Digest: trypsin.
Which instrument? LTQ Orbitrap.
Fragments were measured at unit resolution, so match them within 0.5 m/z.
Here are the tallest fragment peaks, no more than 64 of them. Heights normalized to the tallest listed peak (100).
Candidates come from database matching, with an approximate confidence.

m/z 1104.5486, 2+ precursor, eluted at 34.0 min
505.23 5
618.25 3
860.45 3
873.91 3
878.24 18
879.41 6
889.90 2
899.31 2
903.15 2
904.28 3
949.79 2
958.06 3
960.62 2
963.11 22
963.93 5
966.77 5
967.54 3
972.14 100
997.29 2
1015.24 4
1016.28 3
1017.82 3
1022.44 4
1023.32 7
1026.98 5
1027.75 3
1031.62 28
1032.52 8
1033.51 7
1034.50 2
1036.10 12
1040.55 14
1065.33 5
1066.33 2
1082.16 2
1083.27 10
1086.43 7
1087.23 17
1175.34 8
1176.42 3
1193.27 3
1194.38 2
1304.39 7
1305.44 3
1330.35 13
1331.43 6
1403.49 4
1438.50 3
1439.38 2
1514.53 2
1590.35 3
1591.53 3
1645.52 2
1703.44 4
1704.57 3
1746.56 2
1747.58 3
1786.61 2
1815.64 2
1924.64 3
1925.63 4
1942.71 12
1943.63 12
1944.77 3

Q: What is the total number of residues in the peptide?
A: Number of residues: 18.

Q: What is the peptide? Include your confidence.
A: HKPVTNQVEC(cam)HPYLTQEK
Conf.: very strong

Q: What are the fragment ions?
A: y16++ (972.14); b17++ (1031.62); y16-H2O++ (963.11); y7 (878.24); b11 (1330.35); y16 (1942.71); y17++ (1036.10); y16 isotope (1943.63); y10 (1304.39); b11 isotope (1331.43); y7 isotope (879.41); y4 (505.23); y16-NH3 (1925.63); y11 (1403.49); b14 (1703.44); b14 isotope (1704.57); y14++ (873.91); y10 isotope (1305.44); b10 (1193.27); y5 (618.25); b8 (904.28); y16-H2O (1924.64); y12-NH3 (1514.53); y13 (1645.52); b10 isotope (1194.38); b15-H2O (1786.61); y8-H2O (997.29)